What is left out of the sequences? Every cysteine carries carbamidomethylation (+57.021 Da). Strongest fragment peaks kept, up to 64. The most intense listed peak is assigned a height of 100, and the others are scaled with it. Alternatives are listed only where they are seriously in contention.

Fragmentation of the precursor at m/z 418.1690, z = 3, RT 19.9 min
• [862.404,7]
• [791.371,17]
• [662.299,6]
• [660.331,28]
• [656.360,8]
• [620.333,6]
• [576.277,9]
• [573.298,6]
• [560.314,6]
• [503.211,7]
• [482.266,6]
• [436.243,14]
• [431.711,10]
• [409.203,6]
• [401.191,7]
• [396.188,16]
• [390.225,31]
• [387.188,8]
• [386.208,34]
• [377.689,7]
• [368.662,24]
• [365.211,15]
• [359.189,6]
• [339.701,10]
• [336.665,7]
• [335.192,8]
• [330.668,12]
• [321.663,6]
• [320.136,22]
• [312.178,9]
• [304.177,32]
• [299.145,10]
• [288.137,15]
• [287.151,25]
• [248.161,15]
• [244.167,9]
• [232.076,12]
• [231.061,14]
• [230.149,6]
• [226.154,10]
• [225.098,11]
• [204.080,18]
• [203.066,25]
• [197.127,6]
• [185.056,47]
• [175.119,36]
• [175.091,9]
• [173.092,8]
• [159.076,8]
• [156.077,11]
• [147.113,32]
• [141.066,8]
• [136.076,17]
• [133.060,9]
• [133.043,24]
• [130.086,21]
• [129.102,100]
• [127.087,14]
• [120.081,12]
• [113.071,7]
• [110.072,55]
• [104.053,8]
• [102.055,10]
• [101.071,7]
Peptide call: DDCAMSHTSTK
Match confidence: 99%
Elemental formula: C47H77N15O21S2; Monoisotopic mass: 1251.4860 Da; Mass error: -0.7 ppm; Bond coverage: 9 of 10; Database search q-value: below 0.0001; Source protein: Disks large-associated protein 2 (Dlgap2, Q8BJ42); Residues: 177-187; Taxon: Mus musculus; Precursor neutral mass: 1251.485 Da; Order not fixed by the main ion series: none
Annotated peaks: 104.053 imm M | 110.072 imm H | 129.102 y1-H2O | 130.086 y1-NH3 | 133.043 imm C(cam) | 147.113 y1 | 203.066 a2 | 230.149 y2-H2O | 231.061 b2 | 248.161 y2 | 287.151 y5++ | 321.663 y6-H2O++ | 330.668 y6++ | 335.192 y3 | 387.188 y7-H2O++ | 396.188 y7++ | 431.711 y8++ | 436.243 y4 | 503.211 y9-NH3++ | 573.298 y5 | 660.331 y6 | 791.371 y7 | 862.404 y8

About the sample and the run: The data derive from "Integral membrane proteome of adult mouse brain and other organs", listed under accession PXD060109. Sample: Mus musculus. Sample details: genotype: wild type; material: forebrain; extract: integral membrane fraction (carbonate-extracted); time: adult. Protein digestion was performed with trypsin.